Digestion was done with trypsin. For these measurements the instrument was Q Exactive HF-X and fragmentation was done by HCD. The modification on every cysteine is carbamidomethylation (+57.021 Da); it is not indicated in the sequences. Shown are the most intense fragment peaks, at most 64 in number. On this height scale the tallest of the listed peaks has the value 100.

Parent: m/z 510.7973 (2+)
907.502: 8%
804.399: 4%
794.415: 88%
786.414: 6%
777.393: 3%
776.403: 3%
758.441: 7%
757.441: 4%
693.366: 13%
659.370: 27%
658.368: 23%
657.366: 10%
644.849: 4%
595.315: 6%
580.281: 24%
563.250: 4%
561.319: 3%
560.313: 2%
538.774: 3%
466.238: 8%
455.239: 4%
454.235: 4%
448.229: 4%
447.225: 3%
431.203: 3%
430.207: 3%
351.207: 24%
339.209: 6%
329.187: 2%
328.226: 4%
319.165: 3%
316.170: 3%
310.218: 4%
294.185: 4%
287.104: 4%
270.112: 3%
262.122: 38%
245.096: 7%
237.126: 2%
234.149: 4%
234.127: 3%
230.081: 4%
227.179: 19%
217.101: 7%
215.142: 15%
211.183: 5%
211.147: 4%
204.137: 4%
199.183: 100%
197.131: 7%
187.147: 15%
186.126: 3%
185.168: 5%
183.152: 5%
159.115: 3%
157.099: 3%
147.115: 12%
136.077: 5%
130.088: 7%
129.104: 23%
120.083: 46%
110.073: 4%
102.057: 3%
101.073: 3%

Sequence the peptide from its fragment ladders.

The 2+ precursor at m/z 510.7973 corresponds to a neutral mass of 1019.580 Da.

Stepping through the y ions from the C-terminus, beginning from water plus a proton (19.018):
y1 147.115: +128.097 = K
y2 294.185: +147.070 = F
y3 351.207: +57.022 = G
y4 466.238: +115.031 = D
y5 580.281: +114.043 = N
y6 693.366: +113.085 = L/I
y7 794.415: +101.049 = T
y8 907.502: +113.087 = L/I
Step from the last y ion to MH+: 113.09 = L/I

b ions in order from the N-terminus, measured from a proton (1.007):
b2 227.179: +226.172 = a gap consistent with L/I + L/I
b3 328.226: +101.047 = T

The peptide comes out as LITINDGFK, calculated mass 1019.565 Da. Note that the steps do not separate L from I.

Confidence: 0.99
Assignments: 147.115 (y(1) +K); 294.185 (y(2) +F); 351.207 (y(3) +G); 466.238 (y(4) +D); 580.281 (y(5) +N); 693.366 (y(6) +I); 794.415 (y(7) +T); 907.502 (y(8) +I); 227.179 (b(2) +LI); 328.226 (b(3) +T); 129.104 (y(1)-18); 130.088 (y(1)-17); 448.229 (y(4)-18); 563.250 (y(5)-17); 776.403 (y(7)-18); 777.393 (y(7)-17); 310.218 (b(3)-18); 199.183 (a(2)); 187.147 (internal IT-28); 197.131 (internal IT-18); 215.142 (internal IT); 230.081 (internal ND); 287.104 (internal NDG); 329.187 (internal TIN); 120.083 (imm F)